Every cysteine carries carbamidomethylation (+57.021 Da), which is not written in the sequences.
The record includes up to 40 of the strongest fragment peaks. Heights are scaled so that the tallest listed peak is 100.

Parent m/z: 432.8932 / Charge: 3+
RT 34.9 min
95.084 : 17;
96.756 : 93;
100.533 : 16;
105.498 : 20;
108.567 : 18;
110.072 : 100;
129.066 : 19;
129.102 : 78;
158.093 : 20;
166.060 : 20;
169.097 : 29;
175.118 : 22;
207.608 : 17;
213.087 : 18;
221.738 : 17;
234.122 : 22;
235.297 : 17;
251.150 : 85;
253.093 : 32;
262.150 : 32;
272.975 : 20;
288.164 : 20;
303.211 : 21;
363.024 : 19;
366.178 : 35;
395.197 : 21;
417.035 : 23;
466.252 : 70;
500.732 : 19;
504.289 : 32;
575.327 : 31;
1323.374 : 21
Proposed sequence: LHDPASTASNKR - firm, 99%
Formula: C53H89N19O19
Bonds covered: 7 of 11
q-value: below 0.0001
Protein: RAVE complex protein Rav1 C-terminal domain-containing protein (TRIADDRAFT_54433, B3RS08)
Location: 1043-1054
Precursor neutral mass: 1295.658 Da
Residues the ladder does not order: P4-T7, S9-N10
Annotated peaks: y1 (175.118), y2 (303.211), y4 (504.289), y5 (575.327), y5^2+ (288.164), y9^2+ (466.252), y11^3+ (395.197), b2 (251.150), b3 (366.178), y1-NH3 (158.093), int(PA) (169.097), int(DP) (213.087), int(HD) (253.093), immonium H (110.072)

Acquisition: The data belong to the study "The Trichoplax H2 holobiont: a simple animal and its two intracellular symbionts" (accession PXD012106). The sample originates from Trichoplax sp. H2. Digested with trypsin. Note that the data were acquired on Q Exactive with HCD fragmentation.